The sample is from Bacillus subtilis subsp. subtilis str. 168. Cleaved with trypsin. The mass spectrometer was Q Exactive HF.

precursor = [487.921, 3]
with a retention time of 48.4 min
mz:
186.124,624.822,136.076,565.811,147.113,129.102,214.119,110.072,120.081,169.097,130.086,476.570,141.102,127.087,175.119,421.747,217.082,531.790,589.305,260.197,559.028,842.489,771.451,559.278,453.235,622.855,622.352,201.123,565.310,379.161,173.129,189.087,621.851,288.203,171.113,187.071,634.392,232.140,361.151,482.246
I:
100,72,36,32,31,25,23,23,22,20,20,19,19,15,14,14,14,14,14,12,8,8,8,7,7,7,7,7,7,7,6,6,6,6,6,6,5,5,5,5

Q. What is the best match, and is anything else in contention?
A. NVADGYAHNFLIK
Estimated probability: 0.99

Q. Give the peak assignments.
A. 186.124 a2, 624.822 y11^2+, 136.076 imm(Y), 147.113 y1, 129.102 y1-H2O, 214.119 b2, 110.072 imm(H), 120.081 imm(F), 130.086 y1-NH3, 421.747 y7^2+, 531.790 y9^2+, 589.305 y10^2+, 260.197 y2, 842.489 y7, 771.451 y6, 171.113 int(VA), 187.071 int(AD), 634.392 y5, 482.246 parent-NH3^3+

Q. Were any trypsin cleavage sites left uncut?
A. Missed cleavages: none.

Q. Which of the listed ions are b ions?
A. b2.

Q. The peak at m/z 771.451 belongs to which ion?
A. The identity of the m/z 771.451 peak is y6: the last 6 residues (HNFLIK), charge 1+.

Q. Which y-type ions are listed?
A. y1, y2, y5, y6, y7, y9, y10 and y11.